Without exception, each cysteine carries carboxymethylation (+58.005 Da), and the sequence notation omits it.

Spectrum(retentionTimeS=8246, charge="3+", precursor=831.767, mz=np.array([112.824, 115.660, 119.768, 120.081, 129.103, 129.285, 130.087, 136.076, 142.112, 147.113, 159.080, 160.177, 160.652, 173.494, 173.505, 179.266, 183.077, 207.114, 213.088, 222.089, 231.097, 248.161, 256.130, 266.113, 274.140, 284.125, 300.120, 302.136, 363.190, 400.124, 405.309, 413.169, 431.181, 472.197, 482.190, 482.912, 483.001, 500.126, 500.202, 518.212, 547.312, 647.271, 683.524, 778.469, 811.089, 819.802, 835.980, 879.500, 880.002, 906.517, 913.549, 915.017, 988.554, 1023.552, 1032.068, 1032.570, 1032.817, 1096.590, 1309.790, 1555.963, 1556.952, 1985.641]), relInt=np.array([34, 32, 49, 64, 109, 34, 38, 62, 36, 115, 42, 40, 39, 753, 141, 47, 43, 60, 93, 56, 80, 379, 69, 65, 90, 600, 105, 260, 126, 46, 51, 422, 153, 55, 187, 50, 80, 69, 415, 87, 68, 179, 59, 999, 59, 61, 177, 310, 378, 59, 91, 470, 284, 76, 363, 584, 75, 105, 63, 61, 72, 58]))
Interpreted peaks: {"y1": 147.113, "y2": 248.161, "y3": 363.190, "y5": 547.312, "y14(2+)": 778.469, "y15(2+)": 835.980, "y16(2+)": 879.500, "y17(2+)": 915.017, "y18(2+)": 988.554, "y19(2+)": 1032.068, "y20(2+)": 1096.590, "b3": 302.136, "b4": 431.181, "b5": 518.212, "y1-H2O": 129.103, "y1-NH3": 130.087, "y19-NH3(2+)": 1023.552, "b2-H2O": 183.077, "b3-H2O": 284.125, "b4-H2O": 413.169, "b5-H2O": 500.202, "b6-H2O": 647.271, "a3": 274.140, "internal-DP": 213.088, "internal-TE": 231.097, "internal-SDP": 300.120, "Imm-F": 120.081, "Imm-Y": 136.076, "y16(2+) iso1": 880.002, "y19(2+) iso1": 1032.570}
Best match: (+27.99)-TATESFASDPILYRPVAVALDTK
ID confidence: 90%
Other candidates: none
Molecular formula: C112H177N27O37
Monoisotopic mass: 2492.2799 Da
Cleavages seen: 11 of 22
Source protein: Pyruvate kinase PKM (PKM, P14618)
Organism: Homo sapiens

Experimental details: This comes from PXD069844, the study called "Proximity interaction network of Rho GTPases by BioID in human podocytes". Sample origin: Homo sapiens. Recorded for this sample: material: immortalized podocytes, streptavidin pulldown; treatment: BioID bait Cdc42; genotype: wild type. Digestion of the proteins employed trypsin. Measured on Orbitrap Fusion.